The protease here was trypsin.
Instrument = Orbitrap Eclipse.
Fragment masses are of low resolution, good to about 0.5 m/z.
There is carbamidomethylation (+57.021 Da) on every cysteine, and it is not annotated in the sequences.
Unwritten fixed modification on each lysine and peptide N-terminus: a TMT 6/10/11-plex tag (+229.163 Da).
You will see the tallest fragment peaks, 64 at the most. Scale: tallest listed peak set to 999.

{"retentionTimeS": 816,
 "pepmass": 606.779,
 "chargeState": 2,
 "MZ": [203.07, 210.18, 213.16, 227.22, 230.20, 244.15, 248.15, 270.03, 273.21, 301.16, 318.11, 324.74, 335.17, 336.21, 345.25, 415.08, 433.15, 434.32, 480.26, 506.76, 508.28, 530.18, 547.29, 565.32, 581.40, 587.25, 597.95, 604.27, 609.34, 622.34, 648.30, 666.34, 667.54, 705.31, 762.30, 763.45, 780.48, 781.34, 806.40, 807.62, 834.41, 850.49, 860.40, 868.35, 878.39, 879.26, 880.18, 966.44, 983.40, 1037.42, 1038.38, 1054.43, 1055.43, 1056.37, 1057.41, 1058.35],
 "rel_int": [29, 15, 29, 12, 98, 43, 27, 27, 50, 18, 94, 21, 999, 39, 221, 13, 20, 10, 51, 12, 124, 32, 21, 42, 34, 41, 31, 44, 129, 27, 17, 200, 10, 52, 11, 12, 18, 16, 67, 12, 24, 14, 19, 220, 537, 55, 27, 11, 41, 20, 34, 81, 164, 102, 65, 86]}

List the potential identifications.
DYTGPDCR (prob. 99%)

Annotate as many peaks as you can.
335.17 (y2), 547.29 (y4), 604.27 (y5), 705.31 (y6), 868.35 (y7), 345.25 (b1), 508.28 (b2), 609.34 (b3), 666.34 (b4), 878.39 (b6), 1038.38 (b7), 318.11 (y2-17), 530.18 (y4-17), 587.25 (y5-17), 648.30 (b4-18), 860.40 (b6-18), 480.26 (a2), 581.40 (a3), 597.95 (parent-18(2+)), 667.54 (b4 iso1), 879.26 (b6 iso1)

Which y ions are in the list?
y2, y4, y5, y6 and y7.

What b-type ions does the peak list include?
b1, b2, b3, b4, b6 and b7.

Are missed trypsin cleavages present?
There are none.